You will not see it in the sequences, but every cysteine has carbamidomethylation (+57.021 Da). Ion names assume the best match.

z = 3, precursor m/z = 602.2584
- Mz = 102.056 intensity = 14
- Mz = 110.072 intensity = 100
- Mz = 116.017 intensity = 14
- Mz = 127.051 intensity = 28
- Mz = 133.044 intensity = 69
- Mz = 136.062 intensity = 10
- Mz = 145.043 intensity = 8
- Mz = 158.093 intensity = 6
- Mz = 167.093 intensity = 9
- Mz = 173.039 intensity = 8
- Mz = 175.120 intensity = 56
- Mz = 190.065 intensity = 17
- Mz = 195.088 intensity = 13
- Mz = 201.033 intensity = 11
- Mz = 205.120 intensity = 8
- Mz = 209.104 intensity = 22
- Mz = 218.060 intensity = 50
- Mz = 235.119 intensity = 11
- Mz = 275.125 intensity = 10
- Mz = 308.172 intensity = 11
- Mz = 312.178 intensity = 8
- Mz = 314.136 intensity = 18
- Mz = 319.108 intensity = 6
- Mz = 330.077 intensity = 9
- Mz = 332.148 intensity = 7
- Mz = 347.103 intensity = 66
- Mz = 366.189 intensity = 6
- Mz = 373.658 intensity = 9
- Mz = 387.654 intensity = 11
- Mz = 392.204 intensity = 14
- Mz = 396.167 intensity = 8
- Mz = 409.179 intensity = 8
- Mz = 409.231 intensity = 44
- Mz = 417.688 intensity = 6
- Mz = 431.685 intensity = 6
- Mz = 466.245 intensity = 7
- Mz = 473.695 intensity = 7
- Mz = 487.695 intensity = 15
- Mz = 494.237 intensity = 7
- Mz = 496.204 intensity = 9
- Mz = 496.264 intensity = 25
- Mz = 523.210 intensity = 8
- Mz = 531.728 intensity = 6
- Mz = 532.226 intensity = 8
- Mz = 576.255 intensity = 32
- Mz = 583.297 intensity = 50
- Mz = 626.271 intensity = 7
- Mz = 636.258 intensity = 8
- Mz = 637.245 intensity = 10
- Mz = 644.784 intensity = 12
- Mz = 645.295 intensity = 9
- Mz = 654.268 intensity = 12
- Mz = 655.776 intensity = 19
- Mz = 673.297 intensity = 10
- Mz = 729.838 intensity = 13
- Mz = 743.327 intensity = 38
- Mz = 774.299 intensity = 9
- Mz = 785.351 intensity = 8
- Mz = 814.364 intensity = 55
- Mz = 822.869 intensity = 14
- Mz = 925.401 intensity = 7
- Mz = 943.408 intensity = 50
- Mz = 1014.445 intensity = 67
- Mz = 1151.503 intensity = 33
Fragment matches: y1 (175.120), y2 (312.178), y3 (409.231), y3++ (205.120), y4 (496.264), y5 (583.297), y6 (743.327), y7 (814.364), y8 (943.408), y9 (1014.445), y10 (1151.503), y10++ (576.255), y11++ (644.784), y12++ (673.297), y13++ (729.838), y15++ (822.869), b2 (218.060), b3 (347.103), b6 (654.268), b7++ (396.167), b8++ (431.685), b9++ (496.204), b10++ (531.728), y1-NH3 (158.093), y3-NH3 (392.204), y8-H2O (925.401), y14-H2O++ (785.351), b6-H2O (636.258), a1 (133.044), a2 (190.065), a3 (319.108), a6 (626.271), internal-GH-CO (167.093), internal-GH (195.088), internal-HA (209.104), internal-PH (235.119), internal-HH (275.125), internal-LGH (308.172), internal-GHH (332.148), imm(E) (102.056), imm(H) (110.072), b10++ isotope (532.226)
Call: CGELGHHAEACSSPHR
Estimated probability: 0.99
Precursor error: +0.2 ppm | Intensity explained: 81% | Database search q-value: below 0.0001 | Measured neutral mass: 1803.753 Da | Residues the ladder does not order: none

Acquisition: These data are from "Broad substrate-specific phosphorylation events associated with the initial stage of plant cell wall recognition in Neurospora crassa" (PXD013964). The sample is from Neurospora crassa. Recorded for this sample: strain: FGSC 2489; genotype: wild type; medium: Vogel's salts, pre-grown on 2% sucrose; treatment: cellobiose; dose: 0.5%; time: 2 minute. Proteolysis: trypsin. Note that the instrument was Q Exactive.